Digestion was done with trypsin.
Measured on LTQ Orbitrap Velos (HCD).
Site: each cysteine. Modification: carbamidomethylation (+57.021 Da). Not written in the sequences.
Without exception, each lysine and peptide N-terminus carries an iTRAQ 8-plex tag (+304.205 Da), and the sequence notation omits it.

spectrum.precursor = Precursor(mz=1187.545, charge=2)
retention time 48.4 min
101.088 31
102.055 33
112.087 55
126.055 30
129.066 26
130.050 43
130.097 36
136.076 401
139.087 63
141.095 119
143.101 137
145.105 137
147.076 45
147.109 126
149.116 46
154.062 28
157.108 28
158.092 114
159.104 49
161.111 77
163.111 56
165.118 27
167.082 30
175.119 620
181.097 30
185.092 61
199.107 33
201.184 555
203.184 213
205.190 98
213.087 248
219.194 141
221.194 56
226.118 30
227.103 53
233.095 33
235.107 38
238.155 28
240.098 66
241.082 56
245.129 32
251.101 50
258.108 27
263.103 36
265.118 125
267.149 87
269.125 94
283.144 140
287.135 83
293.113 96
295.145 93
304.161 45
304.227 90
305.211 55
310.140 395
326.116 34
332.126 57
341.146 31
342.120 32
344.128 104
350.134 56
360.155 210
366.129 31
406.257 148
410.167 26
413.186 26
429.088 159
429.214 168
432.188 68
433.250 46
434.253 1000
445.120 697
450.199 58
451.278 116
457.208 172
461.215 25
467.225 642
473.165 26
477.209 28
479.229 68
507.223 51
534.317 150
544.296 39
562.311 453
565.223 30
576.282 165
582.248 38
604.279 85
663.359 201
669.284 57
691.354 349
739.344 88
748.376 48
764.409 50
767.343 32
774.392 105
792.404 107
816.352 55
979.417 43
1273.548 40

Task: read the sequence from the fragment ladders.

A precursor at m/z 1187.545 with charge 2+ means a neutral mass of 2373.075 Da.

y ladder (C-terminus first), start = water + proton (19.018):
y1 175.119: +156.101 = R
y2 304.161: +129.042 = E
y3 467.225: +163.064 = Y
y4 582.248: +115.023 = D
y5 669.284: +87.036 = S
y6 816.352: +147.068 = F
y7 979.417: +163.065 = Y
y9 1273.548: +294.131 = possibly F + F
From the end of the y ladder to the whole peptide (MH+): 1100.53 = an open gap

b series, N-terminal end first, starting from the mass of a proton (1.007):
b1 434.253: +433.246 = E with the terminal +304.21
b2 562.311: +128.058 = Q
b3 691.354: +129.043 = E
b4 792.404: +101.050 = T

Joining the ladders at b 792.404 and y 1273.548: 309.14 = an open gap

What the steps support is EQET[309.14][294.131]YFSDYER; they leave the rest open.

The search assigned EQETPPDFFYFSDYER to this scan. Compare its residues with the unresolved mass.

- PPD: calculated 309.132, observed 309.14
- FF: calculated 294.137, observed 294.131
Whole peptide: calculated 2373.074 Da, measured 2373.075.

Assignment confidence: 99%
Fragment annotation:
mz,ion
175.119,y(1)
304.161,y(2)
467.225,y(3)
582.248,y(4)
669.284,y(5)
816.352,y(6)
979.417,y(7)
1273.548,y(9)
434.253,b(1)
562.311,b(2)
691.354,b(3)
792.404,b(4)
157.108,y(1)-H2O
158.092,y(1)-NH3
287.135,y(2)-NH3
450.199,y(3)-NH3
565.223,y(4)-NH3
544.296,b(2)-H2O
774.392,b(4)-H2O
406.257,a(1)
534.317,a(2)
663.359,a(3)
764.409,a(4)
181.097,internal TP-H2O
185.092,internal PD-CO
199.107,internal TP
213.087,internal PD
235.107,internal FS
240.098,internal QE-H2O
258.108,internal QE
263.103,internal DF
265.118,internal YE-CO
267.149,internal FF-CO
293.113,internal YE
295.145,internal FF
310.140,internal PPD
332.126,internal FSD-H2O
350.134,internal FSD
360.155,internal PDF
366.129,internal SDY
410.167,internal DFF
457.208,internal PPDF
507.223,internal PDFF
604.279,internal PPDFF
767.343,internal PPDFFY
102.055,E immonium
112.087,R-NH3 immonium
136.076,Y immonium
305.211,tag ion